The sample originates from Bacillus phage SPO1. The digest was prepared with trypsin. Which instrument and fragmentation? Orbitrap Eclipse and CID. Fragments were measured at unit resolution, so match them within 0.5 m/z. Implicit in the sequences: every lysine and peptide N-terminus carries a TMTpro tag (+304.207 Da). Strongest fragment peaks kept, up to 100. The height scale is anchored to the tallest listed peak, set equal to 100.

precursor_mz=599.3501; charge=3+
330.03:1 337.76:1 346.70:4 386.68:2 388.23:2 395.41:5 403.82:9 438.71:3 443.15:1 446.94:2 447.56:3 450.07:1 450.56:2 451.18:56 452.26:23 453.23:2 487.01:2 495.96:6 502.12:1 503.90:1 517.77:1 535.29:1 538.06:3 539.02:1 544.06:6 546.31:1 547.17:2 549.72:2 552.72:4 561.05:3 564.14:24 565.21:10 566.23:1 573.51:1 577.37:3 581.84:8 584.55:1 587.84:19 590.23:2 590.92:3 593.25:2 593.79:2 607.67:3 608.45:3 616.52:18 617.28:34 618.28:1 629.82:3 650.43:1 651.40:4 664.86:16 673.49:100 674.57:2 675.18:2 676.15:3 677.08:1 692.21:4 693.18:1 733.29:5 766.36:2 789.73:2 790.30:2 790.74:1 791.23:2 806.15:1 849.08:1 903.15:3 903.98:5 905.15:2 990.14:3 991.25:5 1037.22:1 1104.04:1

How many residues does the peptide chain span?
A total of 10 residues.

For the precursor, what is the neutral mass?
1795.028 Da = 3 × (m/z − 1.00728).

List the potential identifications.
ELENLSNQLK
How sure: 99%
Could also be: none close

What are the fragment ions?
673.49: b9++, 451.18: y1+, 617.28: b8++, 564.14: y2+, 565.21: y2+ isotope, 403.82: y4++, 346.70: y3++, 692.21: y3+, 676.15: b3+, 693.18: y3+ isotope, 677.08: b3+ isotope